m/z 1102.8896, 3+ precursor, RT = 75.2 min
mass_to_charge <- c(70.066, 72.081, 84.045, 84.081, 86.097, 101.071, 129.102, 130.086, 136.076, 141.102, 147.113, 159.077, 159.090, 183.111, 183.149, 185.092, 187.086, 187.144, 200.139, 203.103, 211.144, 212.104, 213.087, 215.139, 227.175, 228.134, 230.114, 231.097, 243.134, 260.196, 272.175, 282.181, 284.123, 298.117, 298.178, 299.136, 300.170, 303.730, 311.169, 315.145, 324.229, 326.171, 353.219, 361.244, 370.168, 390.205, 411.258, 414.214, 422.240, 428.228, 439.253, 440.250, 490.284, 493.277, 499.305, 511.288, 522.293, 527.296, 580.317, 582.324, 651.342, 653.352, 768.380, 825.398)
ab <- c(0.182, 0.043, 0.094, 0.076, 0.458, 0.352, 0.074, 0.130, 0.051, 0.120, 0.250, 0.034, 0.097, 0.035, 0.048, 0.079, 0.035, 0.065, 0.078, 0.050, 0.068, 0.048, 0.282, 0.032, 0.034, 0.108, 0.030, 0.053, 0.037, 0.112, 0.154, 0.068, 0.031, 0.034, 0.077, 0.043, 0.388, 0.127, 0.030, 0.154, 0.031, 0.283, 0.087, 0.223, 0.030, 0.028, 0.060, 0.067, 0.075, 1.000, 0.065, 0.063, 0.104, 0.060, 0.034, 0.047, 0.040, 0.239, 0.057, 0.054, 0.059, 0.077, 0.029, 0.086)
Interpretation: IWQVPLAASAASAPDLLTTESMDLGDYETLK
Assignment confidence: 90%
Mods: none | Elemental formula: C147H232N34O50S | Bond coverage: 10 of 30 | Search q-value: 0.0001
Peaks accounted for:
428.228 → b3+
86.097 → imm L/I
300.170 → b2+
101.071 → imm Q
326.171 → internal PDL
213.087 → internal PD
147.113 → y1+
527.296 → b4+
361.244 → y3+
70.066 → imm P
272.175 → a2+
315.145 → internal WQ
130.086 → y1-NH3+
260.196 → y2+
228.134 → internal QV
490.284 → y4+
159.090 → imm W
84.045 → imm E-H2O
353.219 → internal PLAA
825.398 → y7+
185.092 → internal PD-CO
200.139 → internal QV-CO
653.352 → y5+
84.081 → imm K-NH3
129.102 → y1-H2O+
211.144 → internal PL
282.181 → internal PLA
414.214 → internal WQV
439.253 → internal PDLL
187.144 → internal LT-CO
440.250 → internal PLAAS
231.097 → internal TE
136.076 → imm Y
203.103 → internal TT
212.104 → internal AAS-H2O
183.149 → internal PL-CO
511.288 → internal PLAASA
72.081 → imm V
499.305 → a4+
227.175 → internal LL
159.077 → internal AS
215.139 → internal LT
284.123 → internal APD
230.114 → internal AAS
768.380 → y6+

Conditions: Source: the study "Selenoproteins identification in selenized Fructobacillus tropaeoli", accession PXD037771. The biological material was derived from Fructobacillus tropaeoli. Recorded for this sample: strain: CRL 2034; material: cell-free extract; medium: MRSf; time: 24 h growth; extract: size-exclusion chromatography selenium peak fraction, trypsin digest. Protease: trypsin. Mass spectrometer: Q Exactive HF. Fragmentation method: HCD.